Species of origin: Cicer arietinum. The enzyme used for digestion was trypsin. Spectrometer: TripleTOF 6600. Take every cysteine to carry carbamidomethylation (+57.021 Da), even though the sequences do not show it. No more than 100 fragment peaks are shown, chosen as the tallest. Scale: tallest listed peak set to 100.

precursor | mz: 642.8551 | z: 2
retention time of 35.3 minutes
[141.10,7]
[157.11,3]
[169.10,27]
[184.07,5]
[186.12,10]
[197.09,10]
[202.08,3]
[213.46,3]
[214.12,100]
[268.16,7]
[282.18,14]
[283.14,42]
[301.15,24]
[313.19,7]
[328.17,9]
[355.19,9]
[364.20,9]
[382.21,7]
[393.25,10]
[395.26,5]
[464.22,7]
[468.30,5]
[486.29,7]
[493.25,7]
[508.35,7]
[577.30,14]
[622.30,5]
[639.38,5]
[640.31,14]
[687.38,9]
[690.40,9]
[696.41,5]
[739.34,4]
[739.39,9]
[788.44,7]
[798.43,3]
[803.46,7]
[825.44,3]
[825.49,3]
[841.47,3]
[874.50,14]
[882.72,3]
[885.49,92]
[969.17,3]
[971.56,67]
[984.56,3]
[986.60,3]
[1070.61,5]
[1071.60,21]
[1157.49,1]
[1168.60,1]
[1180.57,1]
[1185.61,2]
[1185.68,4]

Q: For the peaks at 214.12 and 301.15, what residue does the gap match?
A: Taking the difference yields 87.03, in agreement with serine (S), residue mass 87.03.

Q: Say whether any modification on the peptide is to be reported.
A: Nope.

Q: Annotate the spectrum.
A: 393.25 y3; 687.38 y5; 788.44 y6; 885.49 y7; 984.56 y8; 1071.60 y9; 1185.61 y10; 214.12 b2; 301.15 b3; 1168.60 y10-NH3; 197.09 b2-NH3; 283.14 b3-H2O; 382.21 b4-H2O; 186.12 a2; 493.25 internal-PTFF; 640.31 internal-PTFFF; 739.39 internal-PTFFFV

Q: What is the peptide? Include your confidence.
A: VNSVPTFFFVK - 99%

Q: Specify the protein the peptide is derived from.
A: TPR repeat-containing thioredoxin TDX (LOC101491150, A0A1S3E9I7), residues 329 to 339.

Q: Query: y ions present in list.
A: y3, y5, y6, y7, y8, y9 and y10.

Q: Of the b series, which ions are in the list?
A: b2 and b3.